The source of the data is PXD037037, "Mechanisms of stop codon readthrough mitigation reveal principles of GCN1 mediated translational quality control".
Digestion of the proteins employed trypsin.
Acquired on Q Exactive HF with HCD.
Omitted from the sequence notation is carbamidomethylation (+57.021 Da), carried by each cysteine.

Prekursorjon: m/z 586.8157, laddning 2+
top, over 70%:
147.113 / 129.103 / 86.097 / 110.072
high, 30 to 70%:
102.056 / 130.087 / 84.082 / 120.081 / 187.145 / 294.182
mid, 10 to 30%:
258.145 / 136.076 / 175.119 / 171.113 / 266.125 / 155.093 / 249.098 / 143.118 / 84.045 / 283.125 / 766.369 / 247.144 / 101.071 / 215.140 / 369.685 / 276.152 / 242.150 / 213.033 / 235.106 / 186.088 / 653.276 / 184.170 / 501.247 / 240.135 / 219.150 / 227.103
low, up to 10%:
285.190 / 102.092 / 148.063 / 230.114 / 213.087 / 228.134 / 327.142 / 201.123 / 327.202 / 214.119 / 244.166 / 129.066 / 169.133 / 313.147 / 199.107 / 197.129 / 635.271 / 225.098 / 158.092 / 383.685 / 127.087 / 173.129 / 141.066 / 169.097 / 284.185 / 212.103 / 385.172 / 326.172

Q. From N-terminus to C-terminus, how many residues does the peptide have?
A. The peptide is 9 residues long.

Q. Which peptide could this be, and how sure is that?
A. HQHSYIIFK (prob. 0.99)

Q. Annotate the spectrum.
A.
147.11: y1
294.18: y2
266.13: b2
653.28: b5
327.14: b5 2+
766.37: b6
383.69: b6 2+
129.10: y1-H2O
130.09: y1-NH3
249.10: b2-NH3
385.17: b3-H2O
635.27: b5-H2O
225.10: int. HS
501.25: int. HSYI
84.05: imm. Q-NH3
84.08: imm. K-NH3
86.10: imm. L/I
101.07: imm. Q
110.07: imm. H
120.08: imm. F
136.08: imm. Y

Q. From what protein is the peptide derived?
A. Actin-depolymerizing factor 2, isoform c (unc-60, Q07749, Caenorhabditis elegans), residues 22 to 30.